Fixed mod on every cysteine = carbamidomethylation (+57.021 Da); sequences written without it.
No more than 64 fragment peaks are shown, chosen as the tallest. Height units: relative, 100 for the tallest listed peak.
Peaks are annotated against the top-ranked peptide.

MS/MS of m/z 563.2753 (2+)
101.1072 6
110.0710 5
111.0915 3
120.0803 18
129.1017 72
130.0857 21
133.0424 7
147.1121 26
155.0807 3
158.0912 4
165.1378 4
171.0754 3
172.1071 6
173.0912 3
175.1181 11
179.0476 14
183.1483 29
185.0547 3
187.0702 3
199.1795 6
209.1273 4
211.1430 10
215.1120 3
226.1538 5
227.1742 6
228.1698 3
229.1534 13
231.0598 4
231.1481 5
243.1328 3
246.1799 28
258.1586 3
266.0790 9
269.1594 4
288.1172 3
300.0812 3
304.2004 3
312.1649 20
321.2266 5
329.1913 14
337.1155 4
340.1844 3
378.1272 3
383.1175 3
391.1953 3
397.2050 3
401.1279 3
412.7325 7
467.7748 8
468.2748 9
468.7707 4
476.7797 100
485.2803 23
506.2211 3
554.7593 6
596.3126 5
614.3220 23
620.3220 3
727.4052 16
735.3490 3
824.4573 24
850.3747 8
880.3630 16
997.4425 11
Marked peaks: y1-18 = 129.1017, y2 = 246.1799, y1 = 147.1121, y1-17 = 130.0857, immonium F = 120.0803, b8 = 880.3630, y2-17 = 229.1534, y9 = 997.4425, y8 = 850.3747, p-17(2+) = 554.7593, a1 = 101.1072, y6 = 620.3220, internal FDD = 378.1272, internal TAD = 288.1172, b3 = 391.1953, b2-18 = 258.1586, y7 = 735.3490, y2-18 = 228.1698, b4 = 506.2211
Suggested sequence: KFDDSTADVK, 0.99
Calculated mass: 1124.5350 Da
Cleavages seen: 6 of 9
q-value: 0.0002
From protein: Bm12868 (Bm12868, A0A0K0IW34)
Protein positions: 72-81
Observed mass: 1124.536 Da
Residues whose order the peaks leave open: S5-D8

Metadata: The sample is from Brugia malayi. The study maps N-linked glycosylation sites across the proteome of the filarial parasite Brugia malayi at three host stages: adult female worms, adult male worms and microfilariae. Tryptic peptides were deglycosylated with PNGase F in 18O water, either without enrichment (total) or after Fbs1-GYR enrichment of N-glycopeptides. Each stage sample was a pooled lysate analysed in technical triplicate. The sample: material: microfilariae; time: microfilariae; treatment: PNGase F deglycosylation in 18O water; extract: total tryptic peptides (no enrichment). The proteins underwent trypsin digestion. Spectra were acquired by HCD fragmentation; the instrument was Q Exactive.